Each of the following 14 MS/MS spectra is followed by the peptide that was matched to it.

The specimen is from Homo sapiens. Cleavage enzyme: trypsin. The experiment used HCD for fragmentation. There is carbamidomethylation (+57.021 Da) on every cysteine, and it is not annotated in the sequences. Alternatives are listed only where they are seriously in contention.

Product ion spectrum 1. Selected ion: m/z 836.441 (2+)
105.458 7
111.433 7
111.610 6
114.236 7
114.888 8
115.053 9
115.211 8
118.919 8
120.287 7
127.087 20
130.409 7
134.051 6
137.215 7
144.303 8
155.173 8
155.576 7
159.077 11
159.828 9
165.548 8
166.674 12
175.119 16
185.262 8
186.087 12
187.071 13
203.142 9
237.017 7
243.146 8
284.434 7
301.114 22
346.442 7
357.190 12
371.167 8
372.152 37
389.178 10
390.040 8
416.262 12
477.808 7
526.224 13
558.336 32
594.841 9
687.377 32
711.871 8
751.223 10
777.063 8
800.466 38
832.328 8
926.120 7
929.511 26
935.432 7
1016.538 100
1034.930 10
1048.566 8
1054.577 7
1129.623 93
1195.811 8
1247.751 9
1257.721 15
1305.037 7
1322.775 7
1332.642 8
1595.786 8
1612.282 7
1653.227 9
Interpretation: DANAK(carb)LSELEAALQR
Probability: 90%
Competing matches: (carb)-DANAKLSELEAALQR (prob. 5%)
The site of the modification is ambiguous.
Annotated peaks for the first candidate: 159.077 [a2], 175.119 [y1], 186.087 [AN internal], 187.071 [b2], 243.146 [AK(carb) internal], 301.114 [b3], 357.190 [NAK(carb) internal], 372.152 [b4], 416.262 [y3], 526.224 [b5-NH3], 558.336 [y5], 687.377 [y6], 800.466 [y7], 929.511 [y8], 1016.538 [y9], 1129.623 [y10]

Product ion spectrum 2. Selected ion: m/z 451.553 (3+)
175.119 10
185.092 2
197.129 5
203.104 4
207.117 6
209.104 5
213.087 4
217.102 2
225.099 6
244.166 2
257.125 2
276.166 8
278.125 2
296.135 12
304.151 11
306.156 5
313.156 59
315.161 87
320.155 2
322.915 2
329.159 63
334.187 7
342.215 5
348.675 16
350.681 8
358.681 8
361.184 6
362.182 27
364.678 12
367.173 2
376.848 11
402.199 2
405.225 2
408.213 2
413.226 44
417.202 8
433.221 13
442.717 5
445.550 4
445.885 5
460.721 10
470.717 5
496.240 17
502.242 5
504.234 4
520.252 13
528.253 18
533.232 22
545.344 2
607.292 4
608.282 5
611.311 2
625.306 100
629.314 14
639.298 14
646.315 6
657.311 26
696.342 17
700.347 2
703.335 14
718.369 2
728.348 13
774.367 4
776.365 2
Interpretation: (pyro)-QLHASHAPDHTR
Probability: 99%
Annotated peaks: 175.119 [y1], 185.092 [PD-CO internal], 197.129 [a2], 207.117 [y3²⁺], 209.104 [HA internal], 213.087 [PD internal], 225.099 [SH internal], 276.166 [y2], 278.125 [HAS-H2O internal], 296.135 [HAS internal], 304.151 [y5-H2O²⁺], 306.156 [HAP internal], 313.156 [y5²⁺], 320.155 [b6-H2O²⁺], 329.159 [b6²⁺], 334.187 [a3], 348.675 [y6²⁺], 362.182 [b3], 364.678 [b7²⁺], 367.173 [ASHA internal], 376.848 [y10³⁺], 405.225 [a4], 413.226 [y3], 417.202 [y7²⁺], 433.221 [b4], 445.550 [p-H2O³⁺], 445.885 [p-H2O³⁺ isotope], 460.721 [y8²⁺], 470.717 [b9²⁺], 496.240 [y9²⁺], 502.242 [b5-H2O], 520.252 [b5], 528.253 [y4], 607.292 [y5-H2O], 608.282 [y5-NH3], 625.306 [y5], 629.314 [a6], 639.298 [b6-H2O], 657.311 [b6], 696.342 [y6], 728.348 [b7]

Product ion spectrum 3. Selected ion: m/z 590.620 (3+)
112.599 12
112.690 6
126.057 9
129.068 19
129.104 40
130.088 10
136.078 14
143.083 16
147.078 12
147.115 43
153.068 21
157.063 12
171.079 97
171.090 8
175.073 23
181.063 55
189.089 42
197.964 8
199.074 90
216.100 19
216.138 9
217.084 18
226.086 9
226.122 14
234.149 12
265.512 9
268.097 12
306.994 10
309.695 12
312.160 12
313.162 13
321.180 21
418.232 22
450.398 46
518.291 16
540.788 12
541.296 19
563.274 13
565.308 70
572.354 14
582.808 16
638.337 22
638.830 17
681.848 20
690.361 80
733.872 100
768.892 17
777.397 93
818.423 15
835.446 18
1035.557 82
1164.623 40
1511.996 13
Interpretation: (ac)-SSSSSQESLNRPFSSK
Probability: 99%
Annotated peaks: 129.104 [y1-H2O], 130.088 [y1-NH3], 147.078 [SS-CO internal], 147.115 [y1], 157.063 [SS-H2O internal], 175.073 [SS internal], 189.089 [a2], 199.074 [b2-H2O], 216.100 [SQ internal], 216.138 [y2-H2O], 217.084 [b2], 234.149 [y2], 321.180 [y3], 418.232 [y7²⁺], 518.291 [y9²⁺], 565.308 [y5], 582.808 [y10²⁺], 638.337 [y11-NH3²⁺], 681.848 [y12-NH3²⁺], 690.361 [y12²⁺], 733.872 [y13²⁺], 768.892 [y14-NH3²⁺], 777.397 [y14²⁺], 818.423 [y7-NH3], 835.446 [y7], 1035.557 [y9], 1164.623 [y10]

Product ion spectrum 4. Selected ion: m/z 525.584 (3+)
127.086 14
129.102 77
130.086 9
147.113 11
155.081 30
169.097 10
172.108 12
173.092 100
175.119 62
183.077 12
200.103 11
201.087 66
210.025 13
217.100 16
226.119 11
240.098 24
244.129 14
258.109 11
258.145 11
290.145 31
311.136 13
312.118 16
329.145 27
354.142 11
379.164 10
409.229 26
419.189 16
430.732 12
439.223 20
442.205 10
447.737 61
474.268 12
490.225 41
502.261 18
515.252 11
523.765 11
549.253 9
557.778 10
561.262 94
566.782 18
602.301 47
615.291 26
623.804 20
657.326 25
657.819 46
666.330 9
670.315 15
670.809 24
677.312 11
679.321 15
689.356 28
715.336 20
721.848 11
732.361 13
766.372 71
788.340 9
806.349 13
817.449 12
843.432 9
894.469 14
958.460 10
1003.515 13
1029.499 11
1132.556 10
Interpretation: (carb)-AEQAEADKKAAEDR
Probability: 99%
Annotated peaks: 175.119 [y1], 290.145 [y2], 311.136 [EQA-H2O internal], 329.145 [EQA internal], 354.142 [b3-H2O], 409.229 [y7²⁺], 419.189 [y3], 490.225 [y4], 502.261 [y9²⁺], 557.778 [y10-H2O²⁺], 561.262 [y5], 566.782 [y10²⁺], 602.301 [y11²⁺], 657.326 [y12-H2O²⁺], 657.819 [y12-NH3²⁺], 666.330 [y12²⁺], 689.356 [y6], 721.848 [y13-H2O²⁺], 817.449 [y7], 1003.515 [y9], 1132.556 [y10]

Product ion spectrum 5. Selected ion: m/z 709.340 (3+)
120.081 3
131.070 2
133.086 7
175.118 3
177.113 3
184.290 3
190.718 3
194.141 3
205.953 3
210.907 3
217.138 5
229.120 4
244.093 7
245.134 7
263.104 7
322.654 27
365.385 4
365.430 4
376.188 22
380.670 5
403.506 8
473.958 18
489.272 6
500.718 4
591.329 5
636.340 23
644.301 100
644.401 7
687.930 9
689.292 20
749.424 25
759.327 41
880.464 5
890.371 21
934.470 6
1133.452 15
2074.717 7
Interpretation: FDLLFIMLDQMDPEQDR
Probability: 99%
Annotated peaks: 120.081 [immonium F], 175.118 [y1], 217.138 [IM-CO internal], 229.120 [DL internal], 244.093 [DQ internal], 245.134 [IM internal], 263.104 [b2], 322.654 [y5²⁺], 376.188 [b3], 489.272 [b4], 636.340 [b5], 644.301 [y5], 689.292 [y11²⁺], 749.424 [b6], 759.327 [y6], 880.464 [b7], 890.371 [y7], 1133.452 [y9]

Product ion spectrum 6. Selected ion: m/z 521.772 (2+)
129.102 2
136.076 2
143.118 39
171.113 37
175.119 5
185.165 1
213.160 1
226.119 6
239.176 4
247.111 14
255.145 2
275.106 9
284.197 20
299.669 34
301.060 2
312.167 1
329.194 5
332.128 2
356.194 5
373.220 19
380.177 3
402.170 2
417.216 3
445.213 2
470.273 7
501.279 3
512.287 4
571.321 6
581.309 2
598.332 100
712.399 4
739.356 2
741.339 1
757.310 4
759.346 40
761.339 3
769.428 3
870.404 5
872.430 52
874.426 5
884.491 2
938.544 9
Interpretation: AVLCPQ(deam)PTR
Probability: 98%
Annotated peaks: 143.118 [a2], 171.113 [b2], 175.119 [y1], 185.165 [VL-CO internal], 213.160 [VL internal], 284.197 [b3], 356.194 [y3-NH3], 373.220 [y3], 380.177 [y6²⁺], 581.309 [y5-H2O], 741.339 [y6-H2O], 759.346 [y6], 872.430 [y7]

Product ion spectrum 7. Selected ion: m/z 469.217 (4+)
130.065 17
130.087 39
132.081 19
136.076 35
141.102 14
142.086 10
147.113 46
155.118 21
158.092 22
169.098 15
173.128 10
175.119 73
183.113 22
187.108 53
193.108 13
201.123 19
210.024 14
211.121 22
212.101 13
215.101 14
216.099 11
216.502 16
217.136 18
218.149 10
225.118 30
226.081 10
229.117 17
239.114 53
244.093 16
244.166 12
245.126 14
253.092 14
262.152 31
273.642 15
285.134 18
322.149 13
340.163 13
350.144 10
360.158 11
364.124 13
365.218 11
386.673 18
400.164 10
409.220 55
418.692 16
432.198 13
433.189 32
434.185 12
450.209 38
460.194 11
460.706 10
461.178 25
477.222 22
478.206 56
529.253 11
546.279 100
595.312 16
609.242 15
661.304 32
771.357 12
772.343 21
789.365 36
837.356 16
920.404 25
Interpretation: QQTHMLDVMQDHFSR as its M+1 isotope
Probability: 90%
Annotated peaks: 158.092 [y1-NH3], 175.119 [y1], 187.108 [DV-CO internal], 201.123 [LD-CO internal], 215.101 [DV internal], 216.099 [QD-CO internal], 229.117 [LD internal], 239.114 [b2-H2O], 244.093 [QD internal], 245.126 [y2-NH3], 253.092 [DH internal], 262.152 [y2], 273.642 [y4²⁺], 285.134 [HF internal], 322.149 [y5-H2O²⁺], 340.163 [b3-H2O], 360.158 [MLD internal], 386.673 [y6-NH3²⁺], 400.164 [DHF internal], 409.220 [y3], 418.692 [b7-H2O²⁺], 460.706 [y7²⁺], 478.206 [b4-NH3], 529.253 [y4-NH3], 546.279 [y4], 609.242 [b5-NH3], 661.304 [y5], 771.357 [y6-H2O], 772.343 [y6-NH3], 789.365 [y6], 837.356 [b7-NH3], 920.404 [y7]

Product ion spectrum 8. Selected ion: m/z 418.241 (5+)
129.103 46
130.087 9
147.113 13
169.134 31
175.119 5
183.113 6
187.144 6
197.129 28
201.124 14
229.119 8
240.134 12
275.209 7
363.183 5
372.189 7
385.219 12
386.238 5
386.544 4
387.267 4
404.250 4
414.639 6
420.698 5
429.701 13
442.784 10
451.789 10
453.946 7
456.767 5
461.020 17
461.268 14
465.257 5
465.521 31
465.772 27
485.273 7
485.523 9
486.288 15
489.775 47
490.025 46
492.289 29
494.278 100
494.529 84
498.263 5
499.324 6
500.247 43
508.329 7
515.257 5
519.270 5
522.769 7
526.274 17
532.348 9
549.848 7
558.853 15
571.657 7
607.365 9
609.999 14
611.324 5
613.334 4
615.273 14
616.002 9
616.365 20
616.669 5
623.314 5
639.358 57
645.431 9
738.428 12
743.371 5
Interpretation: LDLRDDKDTIEKLKEKK
Probability: 99%
Annotated peaks: 129.103 [y1-H2O], 130.087 [y1-NH3], 147.113 [y1], 201.124 [a2], 229.119 [b2], 275.209 [y2], 385.219 [DLR internal], 386.238 [y3-H2O], 387.267 [y6²⁺], 404.250 [y3], 414.639 [p-H2O⁵⁺], 442.784 [y7-H2O²⁺], 451.789 [y7²⁺], 453.946 [y11³⁺], 492.289 [y12³⁺], 499.324 [y8-H2O²⁺], 500.247 [DLRD internal], 508.329 [y8²⁺], 515.257 [RDDK internal], 532.348 [y4], 549.848 [y9-H2O²⁺], 558.853 [y9²⁺], 607.365 [y10-H2O²⁺], 613.334 [b5], 616.365 [y10²⁺], 645.431 [y5]

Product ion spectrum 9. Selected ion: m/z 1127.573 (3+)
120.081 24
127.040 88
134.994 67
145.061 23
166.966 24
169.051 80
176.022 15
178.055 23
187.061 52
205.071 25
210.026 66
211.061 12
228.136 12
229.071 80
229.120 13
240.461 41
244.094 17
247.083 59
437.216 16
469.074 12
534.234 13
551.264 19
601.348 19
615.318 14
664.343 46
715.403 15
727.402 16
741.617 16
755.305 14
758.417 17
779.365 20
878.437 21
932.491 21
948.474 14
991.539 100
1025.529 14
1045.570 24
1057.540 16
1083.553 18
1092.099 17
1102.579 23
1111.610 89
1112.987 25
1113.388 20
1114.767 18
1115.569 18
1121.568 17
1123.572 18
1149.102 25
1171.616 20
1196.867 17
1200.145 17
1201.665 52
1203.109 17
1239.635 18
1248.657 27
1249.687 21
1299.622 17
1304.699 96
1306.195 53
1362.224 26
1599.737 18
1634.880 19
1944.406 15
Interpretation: EVENWN(deam)PLTDTVPIHSWIHPWLPLMQAR
Probability: 85%
Competing matches: EVEN(deam)WNPLTDTVPIHSWIHPWLPLMQAR (prob. 5%)
The site of the modification is ambiguous.
Annotated peaks for the first candidate: 229.120 [b2], 715.403 [y6], 755.305 [b6-H2O], 991.539 [y16²⁺], 1111.610 [y9], 1121.568 [p-H2O³⁺], 1149.102 [y19²⁺], 1248.657 [y10], 1304.699 [y22²⁺], 1362.224 [y23²⁺], 1634.880 [y13]

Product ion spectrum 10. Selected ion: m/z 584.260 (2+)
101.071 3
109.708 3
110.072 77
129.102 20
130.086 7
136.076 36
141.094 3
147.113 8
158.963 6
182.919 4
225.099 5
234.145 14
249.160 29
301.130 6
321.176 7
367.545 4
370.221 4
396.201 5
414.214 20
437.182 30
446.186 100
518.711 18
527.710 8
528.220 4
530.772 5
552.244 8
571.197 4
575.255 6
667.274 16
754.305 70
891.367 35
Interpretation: LYHSDACSSK
Probability: 99%
Annotated peaks: 110.072 [immonium H], 129.102 [y1-H2O], 130.086 [y1-NH3], 136.076 [immonium Y], 147.113 [y1], 225.099 [HS internal], 234.145 [y2], 249.160 [a2], 301.130 [YH internal], 321.176 [y3], 396.201 [b3-H2O], 414.214 [b3], 437.182 [y8-H2O²⁺], 446.186 [y8²⁺], 518.711 [y9-H2O²⁺], 527.710 [y9²⁺], 552.244 [y5], 575.255 [p-H2O²⁺], 667.274 [y6], 754.305 [y7], 891.367 [y8]

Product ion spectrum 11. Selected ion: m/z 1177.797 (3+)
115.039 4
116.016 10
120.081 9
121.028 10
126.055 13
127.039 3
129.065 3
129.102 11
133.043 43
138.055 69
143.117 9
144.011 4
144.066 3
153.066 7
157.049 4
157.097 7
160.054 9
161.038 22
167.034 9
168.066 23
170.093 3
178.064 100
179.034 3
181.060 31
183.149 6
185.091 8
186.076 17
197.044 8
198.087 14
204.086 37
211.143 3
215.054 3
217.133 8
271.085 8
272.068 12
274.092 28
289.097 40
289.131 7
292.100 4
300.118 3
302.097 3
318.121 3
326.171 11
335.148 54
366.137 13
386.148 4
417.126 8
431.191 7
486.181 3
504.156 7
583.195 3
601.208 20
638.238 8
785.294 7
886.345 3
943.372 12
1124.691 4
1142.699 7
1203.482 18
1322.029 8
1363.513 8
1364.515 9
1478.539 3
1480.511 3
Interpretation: CQPSN(deam)GEDPFGEEFGICKDCPYGTFGMDCR
Probability: 85%
Competing matches: CQPSNGEDPFGEEFGICKDCPYGTFGMDCR as its M+1 isotope (prob. 5%)
A deamidated peptide is hard to tell from a heavier isotope of the unmodified one.
Annotated peaks for the first candidate: 120.081 [immonium F], 133.043 [a1], 271.085 [b2-H2O], 272.068 [b2-NH3], 289.097 [b2], 300.118 [PSN(deam) internal], 302.097 [N(deam)GE internal], 318.121 [y2-NH3], 335.148 [y2], 386.148 [b3], 431.191 [PFGE internal], 486.181 [PSN(deam)GE internal], 601.208 [PSN(deam)GED internal], 638.238 [y5], 785.294 [y6], 886.345 [y7], 943.372 [y8], 1203.482 [y10], 1322.029 [y22²⁺], 1363.513 [y11], 1364.515 [y11 isotope], 1478.539 [y12]

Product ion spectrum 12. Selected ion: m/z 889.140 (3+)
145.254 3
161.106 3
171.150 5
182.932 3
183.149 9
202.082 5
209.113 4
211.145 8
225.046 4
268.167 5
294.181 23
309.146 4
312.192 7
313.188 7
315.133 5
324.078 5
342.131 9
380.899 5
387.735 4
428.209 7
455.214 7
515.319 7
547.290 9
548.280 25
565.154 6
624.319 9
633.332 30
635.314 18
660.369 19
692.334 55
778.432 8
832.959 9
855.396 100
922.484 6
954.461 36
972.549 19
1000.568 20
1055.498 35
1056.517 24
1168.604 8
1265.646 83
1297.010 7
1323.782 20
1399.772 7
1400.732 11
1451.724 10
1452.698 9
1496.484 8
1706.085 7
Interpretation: VVSNFILQALQGEPLTVYGSGSQTR as its M+1 isotope
Probability: 90%
Annotated peaks: 171.150 [a2], 183.149 [PL-CO internal], 202.082 [SN internal], 211.145 [PL internal], 268.167 [b3-H2O], 294.181 [PLT-H2O internal], 312.192 [PLT internal], 313.188 [LQA internal], 315.133 [QGE internal], 428.209 [y8²⁺], 547.290 [b5], 548.280 [y5], 624.319 [y12-H2O²⁺], 633.332 [y12²⁺], 635.314 [y6], 660.369 [b6], 692.334 [y7], 855.396 [y8], 954.461 [y9], 972.549 [b9], 1055.498 [y10], 1168.604 [y11], 1265.646 [y12], 1399.772 [b13], 1451.724 [y14]

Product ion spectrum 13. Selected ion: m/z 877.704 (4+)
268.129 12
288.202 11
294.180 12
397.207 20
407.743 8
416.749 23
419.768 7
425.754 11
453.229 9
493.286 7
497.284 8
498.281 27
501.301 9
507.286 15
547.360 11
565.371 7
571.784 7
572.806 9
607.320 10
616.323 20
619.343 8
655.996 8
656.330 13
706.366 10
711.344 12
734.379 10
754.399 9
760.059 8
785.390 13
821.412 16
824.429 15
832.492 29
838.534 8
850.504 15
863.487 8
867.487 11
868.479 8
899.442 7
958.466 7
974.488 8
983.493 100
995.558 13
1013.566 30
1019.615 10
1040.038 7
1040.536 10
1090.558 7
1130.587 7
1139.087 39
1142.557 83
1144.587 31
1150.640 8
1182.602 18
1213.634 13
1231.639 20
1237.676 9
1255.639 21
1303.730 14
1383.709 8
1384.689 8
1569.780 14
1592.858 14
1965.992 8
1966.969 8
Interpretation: (ac)-PKPLSPTSYMSPTLPALDWQLPSHSGPYELR
Probability: 90%
Annotated peaks: 288.202 [y2], 397.207 [PALD internal], 571.784 [y10²⁺], 655.996 [y17³⁺], 656.330 [y17³⁺ isotope], 711.344 [PALDWQ internal], 734.379 [y6], 785.390 [y13²⁺], 821.412 [y7], 899.442 [y15²⁺], 958.466 [y8], 974.488 [y17-H2O²⁺], 983.493 [y17²⁺], 1040.038 [y18²⁺], 1040.536 [y18²⁺ isotope], 1090.558 [y19²⁺], 1130.587 [y20-NH3²⁺], 1139.087 [y20²⁺], 1142.557 [y10], 1182.602 [y21²⁺], 1255.639 [y11], 1383.709 [y12], 1569.780 [y13], 1965.992 [y17]

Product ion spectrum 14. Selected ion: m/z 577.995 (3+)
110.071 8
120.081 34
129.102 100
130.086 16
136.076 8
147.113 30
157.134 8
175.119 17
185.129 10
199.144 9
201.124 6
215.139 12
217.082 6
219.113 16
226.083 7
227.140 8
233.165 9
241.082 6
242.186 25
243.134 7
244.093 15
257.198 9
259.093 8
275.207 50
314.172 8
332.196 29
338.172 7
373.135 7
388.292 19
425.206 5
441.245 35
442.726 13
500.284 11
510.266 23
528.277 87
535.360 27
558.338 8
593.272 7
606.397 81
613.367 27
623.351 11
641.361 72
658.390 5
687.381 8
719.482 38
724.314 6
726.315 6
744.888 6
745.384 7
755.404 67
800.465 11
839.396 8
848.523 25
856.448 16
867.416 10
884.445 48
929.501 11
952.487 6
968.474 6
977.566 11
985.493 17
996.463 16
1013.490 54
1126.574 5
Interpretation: (ac)-RIESLNEEIAFLKK
Probability: 99%
Annotated peaks: 120.081 [immonium F], 129.102 [y1-H2O], 130.086 [y1-NH3], 147.113 [y1], 157.134 [IA-CO internal], 185.129 [IA internal], 201.124 [SL internal], 215.139 [IE-CO internal], 217.082 [ES internal], 219.113 [AF internal], 226.083 [NE-H2O internal], 241.082 [EE-H2O internal], 242.186 [LK internal], 243.134 [IE internal], 244.093 [NE internal], 257.198 [y2-H2O], 259.093 [EE internal], 275.207 [y2], 314.172 [EIA internal], 332.196 [IAF internal], 373.135 [NEE internal], 388.292 [y3], 441.245 [b3], 442.726 [b7²⁺], 500.284 [a4], 510.266 [b4-H2O], 528.277 [b4], 535.360 [y4], 606.397 [y5], 613.367 [a5], 623.351 [b5-H2O], 641.361 [b5], 719.482 [y6], 755.404 [b6], 848.523 [y7], 856.448 [a7], 867.416 [b7-NH3], 884.445 [b7], 977.566 [y8], 985.493 [a8], 996.463 [b8-NH3], 1013.490 [b8], 1126.574 [b9]